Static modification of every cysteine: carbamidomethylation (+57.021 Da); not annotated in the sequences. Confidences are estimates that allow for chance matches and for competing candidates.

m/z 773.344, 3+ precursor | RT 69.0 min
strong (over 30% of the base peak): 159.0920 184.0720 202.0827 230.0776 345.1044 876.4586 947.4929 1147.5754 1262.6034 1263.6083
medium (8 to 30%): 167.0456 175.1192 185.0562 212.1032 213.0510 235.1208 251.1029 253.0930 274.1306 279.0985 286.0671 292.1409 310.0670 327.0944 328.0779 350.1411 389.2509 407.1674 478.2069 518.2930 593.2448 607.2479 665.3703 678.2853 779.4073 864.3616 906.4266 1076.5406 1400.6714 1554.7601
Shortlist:
  NDDYAWGPHDAEAPNFETLR	confident
PTMs: none; Chemical formula: C102H140N28O35; Calculated mass: 2317.0036 Da; Explained intensity: 77%; Observed mass: 2317.010 Da
Fragment assignments: 175.1192: y1 | 389.2509: y3 | 518.2930: y4 | 779.4073: y6 | 876.4586: y7 | 947.4929: y8 | 1076.5406: y9 | 1147.5754: y10 | 1262.6034: y11 | 230.0776: b2 | 345.1044: b3 | 213.0510: b2-NH3 | 327.0944: b3-H2O | 328.0779: b3-NH3 | 202.0827: a2 | 212.1032: internal-PN | 235.1208: internal-PH | 251.1029: internal-DY-CO | 253.0930: internal-HD | 279.0985: internal-DY | 292.1409: internal-GPH | 407.1674: internal-GPHD | 478.2069: internal-YAWG | 159.0920: immonium W | 1263.6083: y11 13C

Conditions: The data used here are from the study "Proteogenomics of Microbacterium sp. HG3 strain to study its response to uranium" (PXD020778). Sample organism: Microbacterium sp. Sample conditions: strain: HG3. The proteins underwent trypsin digestion. The instrument was Q Exactive HF.